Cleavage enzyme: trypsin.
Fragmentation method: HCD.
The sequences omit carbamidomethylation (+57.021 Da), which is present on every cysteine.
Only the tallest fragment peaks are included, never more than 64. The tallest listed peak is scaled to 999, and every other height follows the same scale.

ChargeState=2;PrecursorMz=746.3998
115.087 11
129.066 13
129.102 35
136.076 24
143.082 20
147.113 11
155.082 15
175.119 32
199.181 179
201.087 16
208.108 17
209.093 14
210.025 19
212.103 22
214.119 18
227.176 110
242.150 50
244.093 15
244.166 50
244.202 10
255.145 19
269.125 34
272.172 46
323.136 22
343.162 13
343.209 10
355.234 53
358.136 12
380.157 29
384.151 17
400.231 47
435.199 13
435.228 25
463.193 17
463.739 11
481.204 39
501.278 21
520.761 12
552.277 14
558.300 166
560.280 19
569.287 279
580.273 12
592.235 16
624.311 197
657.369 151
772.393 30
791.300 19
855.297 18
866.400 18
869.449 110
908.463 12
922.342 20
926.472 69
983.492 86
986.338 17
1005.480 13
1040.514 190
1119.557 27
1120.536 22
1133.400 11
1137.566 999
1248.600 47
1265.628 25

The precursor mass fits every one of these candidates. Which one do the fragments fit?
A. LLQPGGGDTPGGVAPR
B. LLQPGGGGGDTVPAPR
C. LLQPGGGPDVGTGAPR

The answer is C.

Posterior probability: 0.99
What each peak is: 129.07 (int. GA); 155.08 (int. PG); 175.12 (y1); 199.18 (a2); 212.10 (int. PGG); 227.18 (b2); 242.15 (int. LQ); 255.15 (y2-NH3); 269.13 (int. PGGG); 272.17 (y2); 343.21 (y3); 355.23 (b3); 400.23 (y4); 435.23 (y9²⁺); 463.74 (y10²⁺); 481.20 (int. PGGGPD); 501.28 (y5); 520.76 (y12²⁺); 558.30 (y6); 560.28 (y13-H2O²⁺); 569.29 (y13²⁺); 624.31 (y14-H2O²⁺); 657.37 (y7); 772.39 (y8); 869.45 (y9); 908.46 (y10-H2O); 926.47 (y10); 983.49 (y11); 1040.51 (y12); 1119.56 (y13-H2O); 1120.54 (y13-NH3); 1137.57 (y13); 1248.60 (y14-NH3); 1265.63 (y14)